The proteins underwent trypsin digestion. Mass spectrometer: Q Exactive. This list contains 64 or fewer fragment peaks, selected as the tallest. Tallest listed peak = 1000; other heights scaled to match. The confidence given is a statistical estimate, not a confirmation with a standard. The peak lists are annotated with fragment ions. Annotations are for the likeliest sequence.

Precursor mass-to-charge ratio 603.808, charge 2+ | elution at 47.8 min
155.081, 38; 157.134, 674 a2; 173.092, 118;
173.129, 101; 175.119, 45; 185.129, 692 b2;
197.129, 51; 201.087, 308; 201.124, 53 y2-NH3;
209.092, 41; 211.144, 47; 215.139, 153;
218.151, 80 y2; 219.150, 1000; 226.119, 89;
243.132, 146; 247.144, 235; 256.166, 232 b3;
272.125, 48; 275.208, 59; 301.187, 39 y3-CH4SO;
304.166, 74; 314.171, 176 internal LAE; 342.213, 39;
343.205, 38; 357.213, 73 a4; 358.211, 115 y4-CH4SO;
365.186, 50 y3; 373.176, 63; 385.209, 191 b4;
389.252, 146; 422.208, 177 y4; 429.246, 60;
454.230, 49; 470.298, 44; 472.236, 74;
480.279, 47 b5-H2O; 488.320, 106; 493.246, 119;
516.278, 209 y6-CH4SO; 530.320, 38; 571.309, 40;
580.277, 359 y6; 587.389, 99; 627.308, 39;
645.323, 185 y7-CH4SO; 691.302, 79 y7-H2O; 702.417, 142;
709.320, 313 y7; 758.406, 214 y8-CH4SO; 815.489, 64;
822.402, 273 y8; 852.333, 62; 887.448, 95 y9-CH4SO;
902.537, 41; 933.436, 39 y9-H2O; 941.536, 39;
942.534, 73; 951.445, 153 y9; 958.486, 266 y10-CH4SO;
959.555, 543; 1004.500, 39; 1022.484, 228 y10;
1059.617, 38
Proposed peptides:
  ALAELEGTGM(ox)AK (99%)
Molecular formula: C50H87N13O19S; Cleavages seen: 8 of 11; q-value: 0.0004; Precursor neutral mass: 1205.601 Da; Order not fixed by the main ion series: A1-L2, G7-T8, A11-K12